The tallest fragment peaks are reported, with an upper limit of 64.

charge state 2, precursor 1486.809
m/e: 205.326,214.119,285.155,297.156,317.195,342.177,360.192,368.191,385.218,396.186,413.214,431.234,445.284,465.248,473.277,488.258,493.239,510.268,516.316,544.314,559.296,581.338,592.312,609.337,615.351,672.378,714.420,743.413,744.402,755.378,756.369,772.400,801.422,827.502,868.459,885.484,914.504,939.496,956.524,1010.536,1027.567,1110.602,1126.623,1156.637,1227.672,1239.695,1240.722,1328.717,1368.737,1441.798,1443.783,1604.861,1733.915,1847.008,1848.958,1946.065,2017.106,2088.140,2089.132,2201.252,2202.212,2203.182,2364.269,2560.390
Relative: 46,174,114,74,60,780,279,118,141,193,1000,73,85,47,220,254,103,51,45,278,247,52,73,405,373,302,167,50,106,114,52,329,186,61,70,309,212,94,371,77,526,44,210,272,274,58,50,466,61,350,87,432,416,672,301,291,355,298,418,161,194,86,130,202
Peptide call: VGAGAPVYLAAVLWYLTAEILELAGNAAR (99%)
Mods: none
Share of listed intensity explained: 34%
Bond coverage: 14 of 28
Protein: Histone H2A (LOC103665102, A0A452T0S5)
Position in protein: 44-72
Neutral mass: 2971.603 Da
Residues the ladder does not order: V1-G4, A5-W14, A27-R29
What each peak is: {"b4": 285.155, "internal-AGAP": 297.156, "y3": 317.195, "internal-PVY": 360.192, "y4": 431.234, "internal-PVYL": 473.277, "y5": 488.258, "internal-PVYLA": 544.314, "y6": 559.296, "internal-PVYLAA": 615.351, "y7": 672.378, "y8": 801.422, "y9": 914.504, "y11": 1156.637, "y12": 1227.672, "y13": 1328.717, "y14": 1441.798, "y15": 1604.861, "b19": 1946.065}

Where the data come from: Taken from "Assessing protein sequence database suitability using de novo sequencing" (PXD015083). The study evaluates automated de novo peptide sequencing as a way to judge whether tandem mass spectra contain peptide spectra and whether a protein sequence database suits a sample from unsequenced species or mixed communities. Various samples were analysed, including human cells, nematodes, insects, cave bear bone, fish hydrogel and glacial silt; this run is the ampullae of Lorenzini hydrogel from a little skate. Experimental condition: organism: Leucoraja erinacea (little skate); material: ampullae of Lorenzini hydrogel; extract: tryptic digest, MCX solid phase extraction. Digested with trypsin. Fragmentation was done with HCD.